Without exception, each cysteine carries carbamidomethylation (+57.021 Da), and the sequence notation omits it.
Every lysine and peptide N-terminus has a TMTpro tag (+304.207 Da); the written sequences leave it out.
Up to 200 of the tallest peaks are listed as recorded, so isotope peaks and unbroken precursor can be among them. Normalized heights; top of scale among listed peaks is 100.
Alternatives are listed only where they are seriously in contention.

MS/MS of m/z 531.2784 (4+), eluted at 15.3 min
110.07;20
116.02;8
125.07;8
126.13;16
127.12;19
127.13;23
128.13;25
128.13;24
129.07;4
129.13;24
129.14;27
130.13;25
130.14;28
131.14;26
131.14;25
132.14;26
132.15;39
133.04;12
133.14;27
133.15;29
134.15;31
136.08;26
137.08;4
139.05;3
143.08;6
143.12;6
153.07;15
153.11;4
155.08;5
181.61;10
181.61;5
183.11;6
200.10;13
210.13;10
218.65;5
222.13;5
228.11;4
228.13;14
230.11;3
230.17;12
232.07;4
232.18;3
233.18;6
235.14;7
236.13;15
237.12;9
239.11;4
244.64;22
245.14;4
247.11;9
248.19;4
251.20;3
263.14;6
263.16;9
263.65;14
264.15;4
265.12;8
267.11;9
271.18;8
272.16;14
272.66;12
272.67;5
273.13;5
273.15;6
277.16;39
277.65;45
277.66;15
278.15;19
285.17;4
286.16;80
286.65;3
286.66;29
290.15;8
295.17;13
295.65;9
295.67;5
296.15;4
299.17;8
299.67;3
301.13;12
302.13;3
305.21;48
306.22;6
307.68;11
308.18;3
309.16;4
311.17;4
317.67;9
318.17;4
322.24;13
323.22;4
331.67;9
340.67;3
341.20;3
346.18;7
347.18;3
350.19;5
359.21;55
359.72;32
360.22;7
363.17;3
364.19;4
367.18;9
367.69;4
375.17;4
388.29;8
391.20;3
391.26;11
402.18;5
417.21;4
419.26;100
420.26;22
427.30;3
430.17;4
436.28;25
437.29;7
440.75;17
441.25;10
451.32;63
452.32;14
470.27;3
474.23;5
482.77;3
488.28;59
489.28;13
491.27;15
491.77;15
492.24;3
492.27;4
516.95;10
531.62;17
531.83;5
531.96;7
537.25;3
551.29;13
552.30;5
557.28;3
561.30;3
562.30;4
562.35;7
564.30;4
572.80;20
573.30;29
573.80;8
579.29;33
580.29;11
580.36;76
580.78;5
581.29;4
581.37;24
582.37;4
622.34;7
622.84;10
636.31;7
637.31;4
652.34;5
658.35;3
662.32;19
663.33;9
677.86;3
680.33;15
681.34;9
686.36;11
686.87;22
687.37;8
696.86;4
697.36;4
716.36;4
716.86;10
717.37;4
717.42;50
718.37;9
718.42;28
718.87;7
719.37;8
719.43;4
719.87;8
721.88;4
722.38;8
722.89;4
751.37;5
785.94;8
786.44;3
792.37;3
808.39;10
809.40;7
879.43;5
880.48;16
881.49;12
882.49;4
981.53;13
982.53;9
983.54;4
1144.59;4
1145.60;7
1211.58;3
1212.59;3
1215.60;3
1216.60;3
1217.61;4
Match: NCTAGAVYTYHEK
Certainty: very strong
Other contenders: none close
Precursor mass error: +1.6 ppm; Intensity explained: 60%; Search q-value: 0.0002; From protein: Nitric oxide synthase-interacting protein (NOSIP, Q9Y314); Location: 7-19; Protein's organism: Homo sapiens
Fragment assignments:
- Imm-H, 110.07
- reporter, 126.13
- reporter, 127.12
- reporter, 127.13
- reporter, 128.13
- reporter, 128.13
- int AG, 129.07
- reporter, 129.13
- reporter, 129.14
- reporter, 130.13
- reporter, 130.14
- reporter, 131.14
- reporter, 131.14
- reporter, 132.14
- reporter, 132.15
- Imm-C(cam), 133.04
- reporter, 133.14
- reporter, 133.15
- reporter, 134.15
- Imm-Y, 136.08
- Imm-Y M+1, 137.08
- int AGA, 200.10
- int GAV, 228.13
- int TAG, 230.11
- int VY-CO, 235.14
- int YT-CO, 237.12
- int HE-CO, 239.11
- int YT-H2O, 247.11
- int VY, 263.14
- int YT, 265.12
- int HE, 267.11
- int YH-CO, 273.13
- int AGAV, 299.17
- int YH, 301.13
- int YH M+1, 302.13
- tag ion, 305.21
- tag ion M+1, 306.22
- int VYT-H2O, 346.18
- int VYT-H2O M+1, 347.18
- y3 2+, 359.21
- y3 2+ M+1, 359.72
- y3 2+ M+2, 360.22
- int VYT, 364.19
- int GAVY, 391.20
- a1, 391.26
- int TYH, 402.18
- b1, 419.26
- b1 M+1, 420.26
- int YHE, 430.17
- y4 2+, 440.75
- y4 2+ M+1, 441.25
- y1, 451.32
- y1 M+1, 452.32
- y5 2+, 491.27
- y5 2+ M+1, 491.77
- y5 2+ M+2, 492.27
- a2, 551.29
- a2 M+1, 552.30
- y2-H2O, 562.35
- y6 2+, 572.80
- b2, 579.29
- b2 M+1, 580.29
- y2, 580.36
- y2 M+1, 581.37
- y2 M+2, 582.37
- y7 2+, 622.34
- y7 2+ M+1, 622.84
- a3, 652.34
- b3-H2O, 662.32
- b3-H2O M+1, 663.33
- b3, 680.33
- b3 M+1, 681.34
- y9 2+, 686.36
- y3, 717.42
- y3 M+1, 718.42
- y3 M+2, 719.43
- y10 2+, 721.88
- b4, 751.37
- b5, 808.39
- b5 M+1, 809.40
- b6, 879.43
- y4, 880.48
- y4 M+1, 881.49
- y4 M+2, 882.49
- y5, 981.53
- y5 M+1, 982.53
- y5 M+2, 983.54
- y6, 1144.59

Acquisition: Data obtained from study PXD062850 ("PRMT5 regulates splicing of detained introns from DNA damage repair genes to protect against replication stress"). Derived from Homo sapiens. Experimental condition: material: Merkel cell carcinoma cells. The peptides result from digestion with trypsin. MS2 spectra: HCD, acquired on Orbitrap Eclipse.